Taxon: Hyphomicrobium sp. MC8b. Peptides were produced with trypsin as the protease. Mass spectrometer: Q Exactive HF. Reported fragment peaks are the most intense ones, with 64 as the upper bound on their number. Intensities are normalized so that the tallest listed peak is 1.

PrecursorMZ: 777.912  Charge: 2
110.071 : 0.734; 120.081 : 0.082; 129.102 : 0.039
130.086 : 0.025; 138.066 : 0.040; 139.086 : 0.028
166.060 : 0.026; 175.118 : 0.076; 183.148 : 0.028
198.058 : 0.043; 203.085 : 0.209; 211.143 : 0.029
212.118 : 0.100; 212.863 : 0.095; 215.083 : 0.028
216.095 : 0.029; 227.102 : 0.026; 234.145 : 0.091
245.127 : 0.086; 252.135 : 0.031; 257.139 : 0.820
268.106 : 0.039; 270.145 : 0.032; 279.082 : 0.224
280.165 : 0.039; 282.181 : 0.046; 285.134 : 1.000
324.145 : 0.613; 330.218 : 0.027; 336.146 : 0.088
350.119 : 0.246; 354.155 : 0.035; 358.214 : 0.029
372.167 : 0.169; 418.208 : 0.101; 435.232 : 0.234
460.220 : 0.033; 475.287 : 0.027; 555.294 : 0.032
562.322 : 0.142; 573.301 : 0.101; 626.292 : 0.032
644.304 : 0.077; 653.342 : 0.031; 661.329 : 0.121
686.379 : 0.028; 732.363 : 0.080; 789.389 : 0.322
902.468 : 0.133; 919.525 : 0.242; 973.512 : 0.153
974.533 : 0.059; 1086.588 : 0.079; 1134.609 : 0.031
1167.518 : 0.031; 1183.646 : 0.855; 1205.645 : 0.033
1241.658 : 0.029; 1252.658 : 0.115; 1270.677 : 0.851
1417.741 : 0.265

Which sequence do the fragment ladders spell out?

The 2+ precursor at m/z 777.912 corresponds to a neutral mass of 1553.809 Da.

y series, C-terminal end first, starting from the mass of water plus a proton (19.018):
y1 175.118: +156.100 = R
y3 435.232: +260.114 = a gap that could be L/I + M(+15.99), or P + Y
y5 661.329: +226.097 = a gap that could be E + P
y6 732.363: +71.034 = A
y7 789.389: +57.026 = G
y8 902.468: +113.079 = L/I
y9 973.512: +71.044 = A
y10 1086.588: +113.076 = L/I
y11 1183.646: +97.058 = P
y12 1270.677: +87.031 = S
y13 1417.741: +147.064 = F
MH+ exceeds the last y ion by 137.08, corresponding to H

b ladder (N-terminus first), start = proton (1.007):
b2 285.134: +284.127 = a gap that could be F + H
b3 372.167: +87.033 = S
b? 653.342: +281.175 = unidentified residues

Sequence with mass gaps: HFSPLALGA{226.097}{260.114}R. L = Leu or Ile.

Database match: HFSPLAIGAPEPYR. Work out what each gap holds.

226.097 = PE (calculated 226.095)
260.114 = PY (calculated 260.116)
The peptide's calculated mass is 1553.799 Da.

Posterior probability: 0.90
Peaks accounted for: 285.13 (b2); 1183.65 (y11); 1270.68 (y12); 257.14 (a2); 110.07 (immonium H); 789.39 (y7); 1417.74 (y13); 435.23 (y3); 372.17 (b3); 973.51 (y9); 902.47 (y8); 661.33 (y5); 1252.66 (y12-H2O); 418.21 (y3-NH3); 120.08 (immonium F); 732.36 (y6); 1086.59 (y10); 644.30 (y5-NH3); 175.12 (y1); 282.18 (int. PLA); 354.16 (b3-H2O); 653.34 (b6); 211.14 (int. PL); 183.15 (int. PL-CO); 227.10 (int. PE)
Probable second peptide in the scan: M(+15.99)MAASQPFISGAISK (2+, m/z 777.89): 234.15 (y2); 279.08 (b2); 350.12 (b3); 475.29 (y5); 562.32 (y6); 919.53 (y9); 1134.61 (y11); 1205.65 (y12)